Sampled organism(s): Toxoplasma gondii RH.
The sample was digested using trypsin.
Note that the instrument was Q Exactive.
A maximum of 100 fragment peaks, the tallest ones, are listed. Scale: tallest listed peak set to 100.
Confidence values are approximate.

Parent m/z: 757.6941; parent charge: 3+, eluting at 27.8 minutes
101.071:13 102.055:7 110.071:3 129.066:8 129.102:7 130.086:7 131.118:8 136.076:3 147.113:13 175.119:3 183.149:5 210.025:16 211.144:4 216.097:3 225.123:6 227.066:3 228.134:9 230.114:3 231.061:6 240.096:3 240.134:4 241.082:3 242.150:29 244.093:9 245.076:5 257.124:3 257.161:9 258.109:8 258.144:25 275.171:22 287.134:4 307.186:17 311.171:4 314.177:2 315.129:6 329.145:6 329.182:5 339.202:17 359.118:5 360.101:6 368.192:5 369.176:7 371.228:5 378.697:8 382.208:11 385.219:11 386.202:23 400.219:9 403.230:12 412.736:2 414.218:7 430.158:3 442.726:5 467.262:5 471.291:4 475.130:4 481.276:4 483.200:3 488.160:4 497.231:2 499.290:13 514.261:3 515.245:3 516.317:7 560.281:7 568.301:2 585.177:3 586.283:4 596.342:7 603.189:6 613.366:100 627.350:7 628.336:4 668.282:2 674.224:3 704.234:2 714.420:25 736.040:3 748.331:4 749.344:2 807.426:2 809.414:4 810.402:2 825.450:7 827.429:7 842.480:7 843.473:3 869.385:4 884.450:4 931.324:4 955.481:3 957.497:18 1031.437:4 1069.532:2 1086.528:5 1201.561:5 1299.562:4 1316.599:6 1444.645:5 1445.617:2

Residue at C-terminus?
K, that is, lysine.

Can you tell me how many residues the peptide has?
Residue count: 21.

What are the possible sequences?
IQSAVQEAGADDEDQTPLQQK
Estimated confidence: 99%

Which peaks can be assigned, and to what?
m/z 101.071: Imm-Q
m/z 102.055: Imm-E
m/z 129.066: int AG
m/z 129.102: y1-H2O
m/z 130.086: y1-NH3
m/z 147.113: y1
m/z 183.149: int PL-CO
m/z 211.144: int PL
m/z 216.097: int QS
m/z 225.123: b2-NH3
m/z 227.066: int DE-H2O
m/z 228.134: int VQ
m/z 230.114: int QT
m/z 231.061: int DD
m/z 240.096: int QE-H2O
m/z 242.150: b2
m/z 244.093: int DQ
m/z 245.076: int DE
m/z 257.124: int QQ
m/z 257.161: y2-H2O
m/z 258.109: int QE
m/z 258.144: y2-NH3
m/z 275.171: y2
m/z 287.134: int QSA
m/z 307.186: y5^2+
m/z 311.171: b3-H2O
m/z 315.129: int AGAD
m/z 329.145: int QEA
m/z 329.182: b3
m/z 339.202: int PLQ
m/z 359.118: int GADD
m/z 360.101: int DDE
m/z 382.208: b4-H2O
m/z 385.219: y3-H2O
m/z 386.202: y3-NH3
m/z 400.219: b4
m/z 403.230: y3
m/z 412.736: y7-H2O^2+
m/z 467.262: int PLQQ
m/z 471.291: a5
m/z 475.130: int DDED
m/z 481.276: b5-H2O
m/z 488.160: int DEDQ
m/z 499.290: b5
m/z 516.317: y4
m/z 596.342: y5-NH3
m/z 613.366: y5
m/z 627.350: b6
m/z 714.420: y6
m/z 749.344: y14-H2O^2+
m/z 809.414: b8-H2O
m/z 810.402: b8-NH3
m/z 825.450: y7-NH3
m/z 827.429: b8
m/z 842.480: y7
m/z 884.450: b9
m/z 955.481: b10
m/z 957.497: y8
m/z 1069.532: y9-NH3
m/z 1086.528: y9
m/z 1201.561: y10
m/z 1299.562: y11-NH3
m/z 1316.599: y11
m/z 1444.645: y13